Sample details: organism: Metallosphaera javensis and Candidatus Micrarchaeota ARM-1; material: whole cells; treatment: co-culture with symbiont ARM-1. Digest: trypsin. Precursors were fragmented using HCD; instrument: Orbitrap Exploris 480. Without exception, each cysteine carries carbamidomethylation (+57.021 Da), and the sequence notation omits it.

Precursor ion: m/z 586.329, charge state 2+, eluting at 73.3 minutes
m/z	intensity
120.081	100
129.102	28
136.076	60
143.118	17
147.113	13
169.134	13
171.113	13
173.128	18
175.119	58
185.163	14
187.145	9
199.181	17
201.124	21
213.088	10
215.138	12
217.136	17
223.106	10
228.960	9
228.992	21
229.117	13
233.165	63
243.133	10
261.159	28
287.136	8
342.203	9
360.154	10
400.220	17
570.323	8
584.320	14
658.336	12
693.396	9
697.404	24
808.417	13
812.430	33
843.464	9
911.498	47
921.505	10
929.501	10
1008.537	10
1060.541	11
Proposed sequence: FLVDIYVFR
Certainty: 0.99
Next best: none
Matched intensity: 57%
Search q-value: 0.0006
Neutral mass: 1170.643 Da
Assigned peaks:
  120.081 immonium F
  136.076 immonium Y
  175.119 y1
  201.124 DI-CO internal
  229.117 DI internal
  233.165 a2
  261.159 b2
  570.323 b5-H2O
  584.320 y4
  697.404 y5
  812.430 y6
  911.498 y7